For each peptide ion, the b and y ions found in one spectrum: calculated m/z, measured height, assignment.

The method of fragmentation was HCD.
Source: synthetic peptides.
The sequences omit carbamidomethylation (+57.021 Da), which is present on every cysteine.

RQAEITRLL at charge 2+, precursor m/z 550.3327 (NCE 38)
- 132.102|22 <y1>
- 243.127|6 <b4 2+>
- 245.186|22 <y2>
- 285.167|9 <b2>
- 299.669|1 <b5 2+>
- 350.193|13 <b6 2+>
- 356.204|10 <b3>
- 401.287|8 <y3>
- 428.243|100 <b7 2+>
- 472.282|4 <y8 2+>
- 484.785|15 <b8 2+>
- 502.335|21 <y4>
- 598.331|70 <b5>
- 615.419|31 <y5>
- 699.378|36 <b6>
- 744.461|15 <y6>
- 815.499|48 <y7>
- 943.557|40 <y8>

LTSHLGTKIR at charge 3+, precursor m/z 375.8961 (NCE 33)
- 175.119|18 <y1>
- 215.139|4 <b2>
- 220.119|2 <b4 2+>
- 259.176|1 <y4 2+>
- 287.687|1 <y5 2+>
- 288.203|6 <y2>
- 344.229|4 <y6 2+>
- 412.759|45 <y7 2+>
- 416.298|4 <y3>
- 439.230|4 <b4>
- 456.275|18 <y8 2+>
- 476.285|1 <b9 2+>
- 506.799|23 <y9 2+>
- 517.346|8 <y4>
- 574.367|100 <y5>
- 687.451|88 <y6>
- 824.510|7 <y7>

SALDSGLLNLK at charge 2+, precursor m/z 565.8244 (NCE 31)
- 147.113|40 <y1>
- 159.076|60 <b2>
- 260.197|15 <y2>
- 272.160|23 <b3>
- 374.240|13 <y3>
- 387.187|9 <b4>
- 486.790|7 <y9 2+>
- 487.324|11 <y4>
- 657.429|31 <y6>
- 744.461|64 <y7>
- 859.488|100 <y8>
- 972.572|44 <y9>

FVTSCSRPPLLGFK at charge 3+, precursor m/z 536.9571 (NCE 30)
- 147.113|5 <y1>
- 247.144|8 <b2>
- 294.181|2 <y2>
- 348.192|1 <b3>
- 351.203|5 <y3>
- 464.287|2 <y4>
- 464.292|2 <y8 2+>
- 507.808|1 <y9 2+>
- 587.824|5 <y10 2+>
- 631.340|12 <y11 2+>
- 681.864|100 <y12 2+>
- 731.398|12 <y13 2+>
- 771.476|5 <y7>
- 1014.609|1 <y9>
- 1174.640|1 <y10>

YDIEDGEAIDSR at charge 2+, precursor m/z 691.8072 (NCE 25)
- 175.119|3 <y1>
- 262.151|42 <y2>
- 279.098|80 <b2>
- 377.178|37 <y3>
- 392.182|36 <b3>
- 431.699|1 <y8 2+>
- 490.262|20 <y4>
- 496.220|2 <y9 2+>
- 521.224|22 <b4>
- 552.762|35 <y10 2+>
- 561.299|45 <y5>
- 610.276|1 <y11 2+>
- 636.251|15 <b5>
- 690.342|13 <y6>
- 693.273|3 <b6>
- 747.363|63 <y7>
- 822.315|6 <b7>
- 862.390|100 <y8>
- 893.352|8 <b8>
- 991.433|89 <y9>
- 1006.436|4 <b9>
- 1104.517|30 <y10>
- 1121.463|2 <b10>
- 1208.495|1 <b11>
- 1219.544|14 <y11>

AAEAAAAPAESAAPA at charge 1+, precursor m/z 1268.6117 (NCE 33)
- 143.081|9 <b2>
- 187.108|15 <y2>
- 258.145|4 <y3>
- 272.124|28 <b3>
- 343.161|33 <b4>
- 414.198|52 <b5>
- 485.235|100 <b6>
- 556.273|45 <b7>
- 653.325|6 <b8>
- 713.346|11 <y8>
- 724.362|2 <b9>
- 853.405|2 <b10>
- 940.437|9 <b11>
- 1011.474|3 <b12>

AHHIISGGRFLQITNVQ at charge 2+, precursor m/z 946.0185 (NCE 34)
- 147.076|36 <y1>
- 209.103|56 <b2>
- 246.145|10 <y2>
- 346.162|100 <b3>
- 459.246|31 <b4>
- 572.330|14 <b5>
- 659.362|21 <b6>
- 823.450|10 <b15 2+>
- 1232.675|20 <y11>
- 1317.717|7 <b12>
- 1319.707|55 <y12>
- 1432.791|68 <y13>
- 1545.875|48 <y14>
- 1682.934|19 <y15>

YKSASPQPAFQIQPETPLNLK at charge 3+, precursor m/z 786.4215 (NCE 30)
- 147.113|6 <y1>
- 244.166|2 <y4 2+>
- 260.197|3 <y2>
- 292.166|5 <b2>
- 374.240|4 <y3>
- 381.693|2 <b7 2+>
- 430.219|3 <b8 2+>
- 450.235|4 <b4>
- 456.263|21 <y8 2+>
- 465.738|3 <b9 2+>
- 537.267|9 <b5>
- 539.272|5 <b10 2+>
- 584.377|28 <y5>
- 603.301|10 <b11 2+>
- 634.320|3 <b6>
- 659.843|5 <b12 2+>
- 685.424|11 <y6>
- 723.872|3 <b13 2+>
- 762.378|22 <b7>
- 798.443|4 <y14 2+>
- 814.467|6 <y7>
- 911.520|100 <y8>
- 930.468|11 <b9>
- 1039.578|8 <y9>
- 1049.534|2 <b19 2+>
- 1077.536|9 <b10>
- 1152.662|10 <y10>
- 1205.595|14 <b11>
- 1280.721|2 <y11>
- 1318.679|8 <b12>
- 1446.738|5 <b13>

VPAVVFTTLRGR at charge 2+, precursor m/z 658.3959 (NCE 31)
- 175.119|14 <y1>
- 197.128|19 <b2>
- 232.140|6 <y2>
- 268.166|41 <b3>
- 367.234|33 <b4>
- 425.748|2 <y7 2+>
- 466.302|8 <b5>
- 475.283|5 <y8 2+>
- 560.335|9 <y10 2+>
- 602.373|4 <y5>
- 608.862|100 <y11 2+>
- 613.371|3 <b6>
- 703.421|9 <y6>
- 850.489|20 <y7>
- 949.558|18 <y8>
- 1048.626|4 <y9>
- 1084.651|2 <b10>
- 1119.663|7 <y10>
- 1141.673|3 <b11>
- 1216.716|2 <y11>

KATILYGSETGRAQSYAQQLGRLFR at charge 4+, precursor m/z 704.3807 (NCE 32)
- 175.119|33 <y1>
- 200.139|27 <b2>
- 301.187|12 <b3>
- 322.187|2 <y2>
- 381.243|2 <y6 2+>
- 414.271|13 <b4>
- 435.271|1 <y3>
- 527.355|8 <b5>
- 544.820|2 <y9 2+>
- 584.320|7 <y15 3+>
- 618.003|17 <y16 3+>
- 626.352|2 <y10 2+>
- 661.017|3 <y17 3+>
- 669.867|3 <y11 2+>
- 685.348|2 <b19 3+>
- 690.028|8 <y18 3+>
- 709.035|58 <y19 3+>
- 733.897|3 <y12 2+>
- 763.389|100 <y20 3+>
- 769.415|6 <y13 2+>
- 782.410|2 <b15 2+>
- 801.084|96 <y21 3+>
- 838.779|36 <y22 3+>
- 863.942|2 <b16 2+>
- 872.461|68 <y23 3+>
- 896.140|60 <y24 3+>
- 899.460|7 <b17 2+>
- 1063.048|3 <y19 2+>
- 1144.580|3 <y20 2+>

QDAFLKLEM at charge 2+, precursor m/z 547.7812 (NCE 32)
- 150.058|100 <y1>
- 244.093|50 <b2>
- 279.101|18 <y2>
- 315.130|24 <b3>
- 390.720|28 <y6 2+>
- 392.185|11 <y3>
- 462.198|7 <b4>
- 473.256|13 <b8 2+>
- 520.280|83 <y4>
- 633.364|81 <y5>
- 780.432|51 <y6>
- 851.470|26 <y7>
- 966.496|15 <y8>

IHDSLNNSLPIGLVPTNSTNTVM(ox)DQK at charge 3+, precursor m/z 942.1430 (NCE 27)
- 147.113|2 <y1>
- 251.150|2 <b2>
- 275.171|4 <y2>
- 366.177|1 <b3>
- 390.198|3 <y3>
- 497.751|2 <b9 2+>
- 537.234|7 <y4>
- 546.278|4 <b10 2+>
- 566.293|3 <b5>
- 602.820|2 <b11 2+>
- 627.785|1 <y11 2+>
- 631.330|26 <b12 2+>
- 636.302|4 <y5>
- 676.312|74 <y12 2+>
- 680.336|3 <b6>
- 687.872|18 <b13 2+>
- 725.846|10 <y13 2+>
- 737.407|4 <b14 2+>
- 794.379|3 <b7>
- 851.393|4 <y7>
- 881.411|6 <b8>
- 915.967|10 <y17 2+>
- 952.440|4 <y8>
- 994.495|45 <b9>
- 1039.472|6 <y9>
- 1091.548|1 <b10>
- 1095.063|1 <b21 2+>
- 1153.515|6 <y10>
- 1204.632|7 <b11>
- 1254.563|4 <y11>
- 1261.654|12 <b12>
- 1287.639|15 <y24 2+>
- 1351.616|100 <y12>
- 1374.738|17 <b13>
- 1450.684|5 <y13>
- 1473.806|26 <b14>
- 1620.790|1 <y15>
- 1733.874|1 <y16>